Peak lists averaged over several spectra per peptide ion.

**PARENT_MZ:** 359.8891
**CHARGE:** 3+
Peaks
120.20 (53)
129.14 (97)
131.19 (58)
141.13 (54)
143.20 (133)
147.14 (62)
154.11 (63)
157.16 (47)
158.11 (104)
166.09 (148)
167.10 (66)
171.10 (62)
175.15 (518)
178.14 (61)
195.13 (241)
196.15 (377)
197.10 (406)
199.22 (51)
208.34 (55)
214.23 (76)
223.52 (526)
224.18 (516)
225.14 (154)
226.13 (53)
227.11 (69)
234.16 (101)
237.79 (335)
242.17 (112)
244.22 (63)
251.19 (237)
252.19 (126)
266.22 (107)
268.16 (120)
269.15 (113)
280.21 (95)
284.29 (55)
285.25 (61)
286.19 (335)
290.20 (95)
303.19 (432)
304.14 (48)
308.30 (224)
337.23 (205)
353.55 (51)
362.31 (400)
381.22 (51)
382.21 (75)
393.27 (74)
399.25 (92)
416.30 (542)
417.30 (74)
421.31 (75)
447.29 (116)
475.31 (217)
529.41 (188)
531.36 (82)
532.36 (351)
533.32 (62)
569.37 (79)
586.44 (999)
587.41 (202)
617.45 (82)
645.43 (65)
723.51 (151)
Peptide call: QLIHGLLQR
Confidence: very high
PTMs: none
Formula: C48H84N16O12
Calculated mass: 1076.6455 Da
Matched intensity: 54%
Cleavages seen: 7 of 8
Peak assignments: 157.16 is y_1-H2O, 158.11 is y_1-NH3, 175.15 is y_1, 214.23 is a_2, 224.18 is b_2-H2O, 237.79 is b_4-H2O²⁺, 242.17 is b_2, 266.22 is b_5-H2O²⁺, 286.19 is y_2-NH3, 303.19 is y_2, 337.23 is b_3-H2O, 362.31 is y_6²⁺, 399.25 is y_3-NH3, 416.30 is y_3, 417.30 is y_3 isotope, 475.31 is y_8²⁺ or b_4-NH3, 529.41 is y_4, 531.36 is b_5-H2O, 569.37 is y_5-NH3, 586.44 is y_5, 587.41 is y_5 isotope, 645.43 is b_6-NH3, 723.51 is y_6

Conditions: The sample under study is from Zea mays. Frag. method: HCD. Low-resolution MS/MS; allow 0.5 m/z on fragment masses.